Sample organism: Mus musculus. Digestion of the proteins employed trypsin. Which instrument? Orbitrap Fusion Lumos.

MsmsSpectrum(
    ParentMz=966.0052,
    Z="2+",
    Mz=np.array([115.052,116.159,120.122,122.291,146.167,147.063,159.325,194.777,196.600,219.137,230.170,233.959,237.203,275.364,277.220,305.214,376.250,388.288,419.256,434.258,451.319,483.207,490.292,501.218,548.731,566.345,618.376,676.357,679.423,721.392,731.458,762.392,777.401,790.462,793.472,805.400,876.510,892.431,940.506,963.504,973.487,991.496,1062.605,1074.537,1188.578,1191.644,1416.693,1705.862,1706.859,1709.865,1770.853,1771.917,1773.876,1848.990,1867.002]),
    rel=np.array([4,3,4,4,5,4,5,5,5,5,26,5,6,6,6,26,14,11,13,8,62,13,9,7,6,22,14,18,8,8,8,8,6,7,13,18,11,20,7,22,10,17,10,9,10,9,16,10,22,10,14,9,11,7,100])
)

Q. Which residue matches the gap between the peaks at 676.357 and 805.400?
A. The gap amounts to 129.043; the matching residue is glutamate (E) at residue mass 129.043.

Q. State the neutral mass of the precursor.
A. (m/z − 1.00728) × 2 = 1929.996 Da.

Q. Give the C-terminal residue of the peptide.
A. Lysine, K.

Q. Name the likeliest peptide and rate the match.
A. [TMTpro]-NAGEESVM[Oxidation]NLDK[TMTpro] (confidence 99%)

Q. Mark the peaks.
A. 451.319 (y1+); 566.345 (y2+); 679.423 (y3+); 793.472 (y4+); 940.506 (y5+); 419.256 (b1+); 490.292 (b2+); 676.357 (b4+); 805.400 (b5+); 892.431 (b6+); 991.496 (b7+); 876.510 (y5-CH4SO+); 1062.605 (y7-CH4SO+); 1191.644 (y8-CH4SO+); 973.487 (b7-H2O+); 1074.537 (b8-CH4SO+); 1188.578 (b9-CH4SO+); 1416.693 (b11-CH4SO+); 777.401 (a5+); 963.504 (a7+); 305.214 (tag ion)

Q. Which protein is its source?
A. Succinate dehydrogenase [ubiquinone] flavoprotein subunit, mitochondrial (Sdha, Q8K2B3), residues 487 to 498.

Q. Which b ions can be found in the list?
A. b1, b2, b4, b5, b6 and b7.

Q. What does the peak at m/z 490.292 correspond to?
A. Ion b2+ is the peak at m/z 490.292: the first 2 residues (NA), charge 1+.